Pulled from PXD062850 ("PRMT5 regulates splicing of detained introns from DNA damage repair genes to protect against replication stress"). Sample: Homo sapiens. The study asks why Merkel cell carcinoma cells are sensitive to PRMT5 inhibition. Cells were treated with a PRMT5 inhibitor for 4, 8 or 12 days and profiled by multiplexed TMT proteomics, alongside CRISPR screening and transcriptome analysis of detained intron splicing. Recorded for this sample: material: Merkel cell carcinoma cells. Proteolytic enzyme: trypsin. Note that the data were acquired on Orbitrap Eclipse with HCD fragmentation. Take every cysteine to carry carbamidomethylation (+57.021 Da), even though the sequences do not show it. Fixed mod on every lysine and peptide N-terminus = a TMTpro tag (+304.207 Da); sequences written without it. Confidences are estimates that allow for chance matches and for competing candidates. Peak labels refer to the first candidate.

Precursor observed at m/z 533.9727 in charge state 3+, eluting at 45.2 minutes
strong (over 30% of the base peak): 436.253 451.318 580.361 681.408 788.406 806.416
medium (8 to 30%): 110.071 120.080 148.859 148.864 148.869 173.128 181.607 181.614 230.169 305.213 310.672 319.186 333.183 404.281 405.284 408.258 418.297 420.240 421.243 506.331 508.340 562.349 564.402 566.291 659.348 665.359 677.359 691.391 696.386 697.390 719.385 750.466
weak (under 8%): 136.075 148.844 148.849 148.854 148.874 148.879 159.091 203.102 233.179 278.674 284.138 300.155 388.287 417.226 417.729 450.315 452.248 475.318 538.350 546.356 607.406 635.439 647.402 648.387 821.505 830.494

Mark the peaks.
451.32 = y1+ +K; 580.36 = y2+ +E; 681.41 = y3+ +T; 436.25 = b1+ +M; 719.39 = b3+ +PW; 806.42 = b4+ +S; 562.35 = y2-H2O+; 788.41 = b4-H2O+; 408.26 = a1+; 691.39 = a3+; 284.14 = int PW; 159.09 = W immonium; 305.21 = cleaved tag

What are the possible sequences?
MPWSITEK, high, 99%

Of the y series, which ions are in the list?
y1, y2 and y3.

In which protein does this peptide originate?
Exosome complex exonuclease RRP44 (DIS3, Q9Y2L1), residues 455 to 462.

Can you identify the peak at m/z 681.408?
That's y3+ at m/z 681.408, in other words the last 3 residues (TEK), charge 1+.

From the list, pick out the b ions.
b1, b3 and b4.